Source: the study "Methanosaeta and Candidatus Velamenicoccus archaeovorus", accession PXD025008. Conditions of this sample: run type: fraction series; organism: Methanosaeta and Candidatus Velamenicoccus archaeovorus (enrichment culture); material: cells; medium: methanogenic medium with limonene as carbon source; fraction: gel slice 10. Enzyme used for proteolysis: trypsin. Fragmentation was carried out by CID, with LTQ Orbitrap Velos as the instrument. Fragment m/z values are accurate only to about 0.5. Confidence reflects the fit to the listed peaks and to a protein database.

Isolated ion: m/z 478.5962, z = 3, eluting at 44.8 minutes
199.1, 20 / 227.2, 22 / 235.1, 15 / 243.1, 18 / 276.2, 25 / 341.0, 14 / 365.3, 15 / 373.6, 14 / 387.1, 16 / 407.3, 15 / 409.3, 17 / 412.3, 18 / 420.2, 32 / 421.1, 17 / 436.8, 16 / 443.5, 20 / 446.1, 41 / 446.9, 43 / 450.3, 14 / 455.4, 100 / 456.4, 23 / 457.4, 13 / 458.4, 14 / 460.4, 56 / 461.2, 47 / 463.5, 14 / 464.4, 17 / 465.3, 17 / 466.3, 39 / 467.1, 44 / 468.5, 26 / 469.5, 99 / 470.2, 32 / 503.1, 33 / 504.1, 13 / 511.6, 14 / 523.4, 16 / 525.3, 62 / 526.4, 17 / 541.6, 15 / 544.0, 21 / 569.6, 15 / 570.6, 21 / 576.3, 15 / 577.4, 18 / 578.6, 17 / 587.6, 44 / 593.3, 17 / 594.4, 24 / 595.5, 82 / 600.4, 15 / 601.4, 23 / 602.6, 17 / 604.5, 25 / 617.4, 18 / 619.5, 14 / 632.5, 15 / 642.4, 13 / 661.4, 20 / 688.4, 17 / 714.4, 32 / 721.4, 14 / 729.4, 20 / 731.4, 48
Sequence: LLNAIYENGGITR, very high
Molecular formula: C63H104N18O20 | Calculated mass: 1432.7674 Da | Intensity explained: 24% | Bond coverage: 8 of 12 | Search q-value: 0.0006 | Neutral mass: 1432.767 Da
Assignments:
a(2) 199.1
b(2) 227.2
y(2) 276.2
b(7)++ 409.3
b(4) 412.3
y(8)++ 455.4
b(8)++ 466.3
b(10)++ 523.4
b(5) 525.3
b(5) isotope 526.4
y(11)++ 604.5
y(6) 617.4
b(6) 688.4